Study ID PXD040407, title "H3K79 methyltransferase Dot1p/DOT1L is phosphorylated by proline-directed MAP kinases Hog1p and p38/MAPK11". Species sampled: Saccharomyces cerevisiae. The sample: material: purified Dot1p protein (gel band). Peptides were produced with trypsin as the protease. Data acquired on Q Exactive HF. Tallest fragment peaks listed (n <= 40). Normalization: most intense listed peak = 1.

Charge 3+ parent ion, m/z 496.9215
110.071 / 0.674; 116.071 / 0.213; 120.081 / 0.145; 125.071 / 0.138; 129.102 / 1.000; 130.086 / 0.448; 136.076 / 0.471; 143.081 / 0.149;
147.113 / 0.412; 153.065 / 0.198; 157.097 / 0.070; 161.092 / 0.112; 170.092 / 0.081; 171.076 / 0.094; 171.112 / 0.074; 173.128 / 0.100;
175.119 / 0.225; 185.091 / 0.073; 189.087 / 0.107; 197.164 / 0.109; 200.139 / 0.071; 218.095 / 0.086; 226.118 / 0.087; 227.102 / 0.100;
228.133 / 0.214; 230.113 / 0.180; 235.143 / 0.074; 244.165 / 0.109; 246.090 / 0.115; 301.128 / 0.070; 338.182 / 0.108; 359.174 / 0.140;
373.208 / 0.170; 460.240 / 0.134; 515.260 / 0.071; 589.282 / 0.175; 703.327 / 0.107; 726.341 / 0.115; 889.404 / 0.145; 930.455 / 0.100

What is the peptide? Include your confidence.
KLNMIYHESPEK, 99%

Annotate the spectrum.
147.113 y1 | 373.208 y3 | 460.240 y4 | 589.282 y5 | 726.341 y6 | 889.404 y7 | 515.260 b8++ | 129.102 y1-H2O | 130.086 y1-NH3 | 359.174 int. LNM | 110.071 Imm-H | 136.076 Imm-Y

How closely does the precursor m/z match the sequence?
The deviation from the calculated m/z of 496.9220 is -1.1 ppm.

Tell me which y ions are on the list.
y1, y3, y4, y5, y6 and y7.